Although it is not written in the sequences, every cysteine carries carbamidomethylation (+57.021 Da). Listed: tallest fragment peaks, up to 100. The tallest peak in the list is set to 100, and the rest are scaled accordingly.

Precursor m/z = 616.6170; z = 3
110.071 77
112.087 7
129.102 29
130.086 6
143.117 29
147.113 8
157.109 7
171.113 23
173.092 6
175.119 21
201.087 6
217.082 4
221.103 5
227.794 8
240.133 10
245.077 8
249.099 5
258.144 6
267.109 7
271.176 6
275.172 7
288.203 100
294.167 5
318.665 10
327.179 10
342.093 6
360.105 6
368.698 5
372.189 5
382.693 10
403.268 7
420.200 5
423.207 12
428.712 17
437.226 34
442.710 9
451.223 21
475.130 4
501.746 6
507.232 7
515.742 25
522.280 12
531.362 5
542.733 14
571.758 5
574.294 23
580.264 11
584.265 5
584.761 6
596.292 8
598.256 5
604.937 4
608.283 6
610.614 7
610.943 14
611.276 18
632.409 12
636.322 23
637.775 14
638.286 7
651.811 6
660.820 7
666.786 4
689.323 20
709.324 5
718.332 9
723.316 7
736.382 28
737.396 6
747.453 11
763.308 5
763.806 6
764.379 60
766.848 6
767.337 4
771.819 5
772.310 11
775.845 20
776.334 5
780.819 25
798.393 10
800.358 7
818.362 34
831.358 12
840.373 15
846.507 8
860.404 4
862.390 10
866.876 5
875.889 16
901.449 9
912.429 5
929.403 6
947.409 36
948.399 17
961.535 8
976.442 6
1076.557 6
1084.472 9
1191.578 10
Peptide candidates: {"RHEVNQHEEDGNDLR": 0.99}
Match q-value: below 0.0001
Precursor neutral mass: 1846.829 Da
Stretches of unproven order: R1-H2, G11-N12
Annotated peaks: 110.071 = immonium H, 112.087 = immonium R-17, 157.109 = y1-18, 175.119 = y1, 217.082 = internal ED-28, 245.077 = internal ED, 249.099 = internal HE-18, 267.109 = internal HE, 271.176 = y2-17, 288.203 = y2, 294.167 = b2, 318.665 = b5^2, 382.693 = b6^2, 423.207 = b3, 442.710 = b7-17^2, 451.223 = b7^2, 507.232 = b8-17^2, 515.742 = b8^2, 522.280 = b4, 542.733 = y9^2, 571.758 = b9-17^2, 574.294 = y5, 580.264 = b9^2, 598.256 = y10-17^2, 610.614 = precursor-18^3, 610.943 = precursor-17^3, 611.276 = precursor-17^3 iso1, 636.322 = b5, 637.775 = b10^2, 689.323 = y6, 723.316 = b12^2, 736.382 = a6, 764.379 = b6, 771.819 = b13-18^2, 772.310 = b13-17^2, 780.819 = b13^2, 800.358 = y7-18, 818.362 = y7, 901.449 = b7, 929.403 = y8-18, 947.409 = y8, 1084.472 = y9
Probably co-isolated: VAEDDEDDDVDTKKQK [z=3] - 147.113 = y1, 171.113 = b2, 275.172 = y2, 403.268 = y3, 531.362 = y4, 632.409 = y5, 846.507 = y7, 961.535 = y8, 1076.557 = y9, 1191.578 = y10

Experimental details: In terms of species, the sample is from Mus musculus. The proteins underwent trypsin digestion. These are HCD spectra acquired on Orbitrap Exploris 480.